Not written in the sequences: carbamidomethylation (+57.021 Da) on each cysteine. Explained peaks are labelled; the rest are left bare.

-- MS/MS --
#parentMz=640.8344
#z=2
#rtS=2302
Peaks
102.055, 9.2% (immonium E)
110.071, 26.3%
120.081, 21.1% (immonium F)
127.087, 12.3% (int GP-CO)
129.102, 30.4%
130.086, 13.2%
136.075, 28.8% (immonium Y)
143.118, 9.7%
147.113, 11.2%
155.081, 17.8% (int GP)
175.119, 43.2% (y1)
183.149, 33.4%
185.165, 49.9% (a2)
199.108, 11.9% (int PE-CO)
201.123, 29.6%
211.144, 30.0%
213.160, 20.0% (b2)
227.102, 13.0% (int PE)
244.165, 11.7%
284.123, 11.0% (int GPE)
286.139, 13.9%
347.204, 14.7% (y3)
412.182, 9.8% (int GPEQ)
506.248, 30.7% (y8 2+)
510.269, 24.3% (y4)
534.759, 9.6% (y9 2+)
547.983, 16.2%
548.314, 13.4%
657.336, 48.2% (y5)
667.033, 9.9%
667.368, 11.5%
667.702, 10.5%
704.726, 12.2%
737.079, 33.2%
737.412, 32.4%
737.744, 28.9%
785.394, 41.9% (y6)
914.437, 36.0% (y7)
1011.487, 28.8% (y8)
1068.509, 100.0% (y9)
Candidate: VLGPEQFYATR (99%)
Mods: none
Chemical formula: C59H89N15O17
Error: -1.4 ppm
Source protein: Serum paraoxonase/lactonase 3 (PON3, Q15166)
Residues: 171-181
Protein's organism: Homo sapiens

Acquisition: The biological source of the sample is Homo sapiens. Conditions of this sample: clinical group: histologically normal; time: adult; material: liver; extract: SDS-PAGE gel protein fractionation; method: gel fractionation, LTQ Orbitrap Velos; fraction: 10. Fragmentation | HCD.